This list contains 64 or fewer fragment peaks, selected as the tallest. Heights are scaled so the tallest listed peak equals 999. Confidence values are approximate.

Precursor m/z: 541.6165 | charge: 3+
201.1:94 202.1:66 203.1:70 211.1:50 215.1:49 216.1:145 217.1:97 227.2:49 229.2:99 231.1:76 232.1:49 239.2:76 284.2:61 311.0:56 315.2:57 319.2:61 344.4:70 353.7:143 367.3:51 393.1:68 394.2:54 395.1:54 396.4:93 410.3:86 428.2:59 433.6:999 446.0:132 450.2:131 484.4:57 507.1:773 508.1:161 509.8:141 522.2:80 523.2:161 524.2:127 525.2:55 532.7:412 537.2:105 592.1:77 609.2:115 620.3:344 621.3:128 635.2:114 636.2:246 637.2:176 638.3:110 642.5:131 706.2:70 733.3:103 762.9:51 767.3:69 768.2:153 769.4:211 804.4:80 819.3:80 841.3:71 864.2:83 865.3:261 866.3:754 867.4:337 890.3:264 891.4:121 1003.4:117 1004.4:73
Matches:
1. QVHDEPIAIIGMSGR (prob. 99%)
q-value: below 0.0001
Species: Bacillus subtilis
Stretches of unproven order: Q1-E5, S13-R15
Peak labels:
211.1  b2-NH3
215.1  y2-NH3
319.2  y3
353.7  b6++
367.3  y7++
410.3  b7++
446.0  b8++
450.2  y4
507.1  y5
508.1  y5 M+1
592.1  b5-NH3
609.2  b5
620.3  y6
621.3  y6 M+1
706.2  b6
733.3  y7
804.4  y8
819.3  b7
890.3  b8
891.4  b8 M+1
1003.4  b9
1004.4  b9 M+1

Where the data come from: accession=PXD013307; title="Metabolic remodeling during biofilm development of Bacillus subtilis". Organism of origin: Bacillus subtilis subsp. subtilis NCIB 3610 = ATCC 6051 = DSM 10. Recorded for this sample: strain: NCIB 3610; material: pellicle biofilm cells; time: 28 h. Enzymatic digestion was performed using trypsin. Fragmentation was done with HCD. MS2 resolution: low (0.5 m/z tolerance).